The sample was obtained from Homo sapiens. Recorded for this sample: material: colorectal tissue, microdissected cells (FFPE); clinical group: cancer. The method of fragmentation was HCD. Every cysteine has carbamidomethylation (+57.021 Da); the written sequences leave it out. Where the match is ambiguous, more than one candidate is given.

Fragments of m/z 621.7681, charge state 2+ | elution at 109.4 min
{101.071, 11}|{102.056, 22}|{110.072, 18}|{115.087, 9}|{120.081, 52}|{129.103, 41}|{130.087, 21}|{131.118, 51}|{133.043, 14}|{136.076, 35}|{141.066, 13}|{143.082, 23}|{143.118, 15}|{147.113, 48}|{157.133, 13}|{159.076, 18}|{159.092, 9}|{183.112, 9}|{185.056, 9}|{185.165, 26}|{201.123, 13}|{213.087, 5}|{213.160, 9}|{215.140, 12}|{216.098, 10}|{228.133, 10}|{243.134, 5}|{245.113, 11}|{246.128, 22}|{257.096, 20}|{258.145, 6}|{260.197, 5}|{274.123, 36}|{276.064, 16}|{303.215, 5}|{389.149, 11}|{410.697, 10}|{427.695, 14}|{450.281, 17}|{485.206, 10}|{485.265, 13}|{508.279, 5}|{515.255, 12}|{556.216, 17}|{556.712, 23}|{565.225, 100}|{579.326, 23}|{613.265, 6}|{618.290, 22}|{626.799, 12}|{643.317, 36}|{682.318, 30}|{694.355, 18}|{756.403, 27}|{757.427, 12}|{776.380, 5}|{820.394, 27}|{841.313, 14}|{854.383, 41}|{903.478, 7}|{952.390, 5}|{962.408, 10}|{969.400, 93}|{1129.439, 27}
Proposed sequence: LCDCDEFRK
Confidence: 99%
Modifications: only the fixed ones | Molecular formula: C50H79N15O18S2 | Theoretical neutral mass: 1241.5169 Da | Intensity explained: 52%
Assigned peaks: 147.113 y_1, 303.215 y_2, 450.281 y_3, 579.326 y_4, 694.355 y_5, 854.383 y_6, 427.695 y_6^2+, 969.400 y_7, 485.206 y_7^2+, 1129.439 y_8, 565.225 y_8^2+, 274.123 b_2, 389.149 b_3, 129.103 y_1-18, 130.087 y_1-17, 952.390 y_7-17, 556.216 y_8-18^2+, 556.712 y_8-17^2+, 246.128 a_2, 276.064 CD internal, 102.056 immonium E, 120.081 immonium F, 133.043 immonium C(cam)